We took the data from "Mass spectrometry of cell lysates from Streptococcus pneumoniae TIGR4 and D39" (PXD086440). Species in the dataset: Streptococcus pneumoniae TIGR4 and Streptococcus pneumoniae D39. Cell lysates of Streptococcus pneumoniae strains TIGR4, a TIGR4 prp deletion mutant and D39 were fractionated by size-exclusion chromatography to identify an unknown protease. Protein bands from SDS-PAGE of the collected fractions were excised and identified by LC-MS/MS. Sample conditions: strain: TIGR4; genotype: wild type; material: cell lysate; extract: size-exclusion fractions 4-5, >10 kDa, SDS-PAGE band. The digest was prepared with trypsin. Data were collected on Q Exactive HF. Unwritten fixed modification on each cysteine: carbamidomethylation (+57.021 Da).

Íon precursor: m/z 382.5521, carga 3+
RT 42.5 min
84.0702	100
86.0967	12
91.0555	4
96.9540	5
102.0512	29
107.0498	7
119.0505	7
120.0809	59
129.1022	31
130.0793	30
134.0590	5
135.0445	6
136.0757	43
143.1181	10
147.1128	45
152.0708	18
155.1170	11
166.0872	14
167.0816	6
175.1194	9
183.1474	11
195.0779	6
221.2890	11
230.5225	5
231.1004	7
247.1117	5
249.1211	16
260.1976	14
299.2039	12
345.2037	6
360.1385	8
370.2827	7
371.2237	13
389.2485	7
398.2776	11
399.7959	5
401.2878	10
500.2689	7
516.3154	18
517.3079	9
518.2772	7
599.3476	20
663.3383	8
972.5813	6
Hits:
  KVAVETEELK (0.99)
Mods: none
Calculated mass: 1144.6340 Da
Mass error: +0.5 ppm
Backbone bonds with an ion: 5 of 9
Neutral mass: 1144.634 Da
Stretches of unproven order: K1-A3, E5-T6
Labelled peaks:
84.0702	100 [?]
86.0967	12 [imm(L/I)]
91.0555	4 [?]
96.9540	5 [?]
102.0512	29 [?]
107.0498	7 [?]
119.0505	7 [?]
120.0809	59 [?]
129.1022	31 [y1-H2O]
130.0793	30 [?]
134.0590	5 [?]
135.0445	6 [?]
136.0757	43 [?]
143.1181	10 [?]
147.1128	45 [y1]
152.0708	18 [?]
155.1170	11 [?]
166.0872	14 [?]
167.0816	6 [?]
175.1194	9 [?]
183.1474	11 [?]
195.0779	6 [?]
221.2890	11 [?]
230.5225	5 [?]
231.1004	7 [?]
247.1117	5 [?]
249.1211	16 [?]
260.1976	14 [y2]
299.2039	12 [b3]
345.2037	6 [?]
360.1385	8 [?]
370.2827	7 [a4]
371.2237	13 [y3-H2O]
389.2485	7 [?]
398.2776	11 [b4]
399.7959	5 [?]
401.2878	10 [?]
500.2689	7 [b9^2]
516.3154	18 [?]
517.3079	9 [?]
518.2772	7 [y4]
599.3476	20 [?]
663.3383	8 [?]
972.5813	6 [?]